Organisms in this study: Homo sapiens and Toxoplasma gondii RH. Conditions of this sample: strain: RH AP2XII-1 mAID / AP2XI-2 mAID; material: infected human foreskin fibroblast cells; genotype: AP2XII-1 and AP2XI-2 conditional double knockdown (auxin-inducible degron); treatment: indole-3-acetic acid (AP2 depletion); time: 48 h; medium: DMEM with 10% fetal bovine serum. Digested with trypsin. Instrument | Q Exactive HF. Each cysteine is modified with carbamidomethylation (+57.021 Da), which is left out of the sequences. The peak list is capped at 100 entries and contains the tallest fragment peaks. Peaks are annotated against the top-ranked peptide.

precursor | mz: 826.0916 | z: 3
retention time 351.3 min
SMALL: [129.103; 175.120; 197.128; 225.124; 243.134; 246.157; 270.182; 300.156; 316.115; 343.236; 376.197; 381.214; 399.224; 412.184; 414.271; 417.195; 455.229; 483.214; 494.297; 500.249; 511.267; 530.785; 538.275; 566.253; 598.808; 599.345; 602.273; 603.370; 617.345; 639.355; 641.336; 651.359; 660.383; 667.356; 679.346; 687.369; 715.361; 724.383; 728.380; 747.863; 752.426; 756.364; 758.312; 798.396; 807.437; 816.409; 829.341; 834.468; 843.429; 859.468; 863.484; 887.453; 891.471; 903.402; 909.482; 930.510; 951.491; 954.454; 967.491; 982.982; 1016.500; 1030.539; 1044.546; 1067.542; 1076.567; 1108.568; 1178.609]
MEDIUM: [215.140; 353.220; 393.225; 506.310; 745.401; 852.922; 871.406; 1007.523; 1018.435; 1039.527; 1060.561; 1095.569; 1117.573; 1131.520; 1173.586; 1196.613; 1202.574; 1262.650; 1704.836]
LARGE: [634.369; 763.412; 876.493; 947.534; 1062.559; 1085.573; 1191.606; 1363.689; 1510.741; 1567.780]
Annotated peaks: 175.120 y_1 +R | 246.157 y_2 +A | 393.225 y_3 +F | 506.310 y_4 +L | 634.369 y_5 +Q | 763.412 y_6 +E | 876.493 y_7 +L | 947.534 y_8 +A | 1062.559 y_9 +D | 1191.606 y_10 +E | 1262.650 y_11 +A | 1363.689 y_12 +T | 1567.780 y_14 +GF | 1704.836 y_15 +H | 852.922 y_15++ | 982.982 y_17++ +M(ox)L | 1039.527 y_18++ +L | 1117.573 y_20++ +GV | 243.134 b_2 +EL | 300.156 b_3 +G | 399.224 b_4 +V | 909.482 b_8 | 376.197 y_3-NH3 | 617.345 y_5-NH3 | 745.401 y_6-H2O | 859.468 y_7-NH3 | 930.510 y_8-NH3 | 1044.546 y_9-H2O | 1173.586 y_10-H2O | 1007.523 y_18-CH4SO++ | 1085.573 y_20-CH4SO++ | 1108.568 y_20-H2O++ | 225.124 b_2-H2O | 381.214 b_4-H2O | 494.297 b_5-H2O | 641.336 b_6-H2O | 891.471 b_8-H2O | 1095.569 b_10-H2O | 1196.613 b_11-H2O | 598.808 b_11-H2O++ | 756.364 b_14-H2O++ | 215.140 a_2 | 270.182 internal LGV | 316.115 internal AED | 511.267 internal LM(ox)LH
Candidate: ELGVLM(ox)LHGFTAEDALEQLFAR
How sure: 0.99
Modified residues: oxidation on M6
Chemical formula: C111H174N28O34S
Calculated monoisotopic mass: 2475.2468 Da
Bond coverage: 18 of 21
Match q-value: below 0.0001
Neutral mass: 2475.253 Da
Stretches of unproven order: E1-L2, M6-L7, G9-F10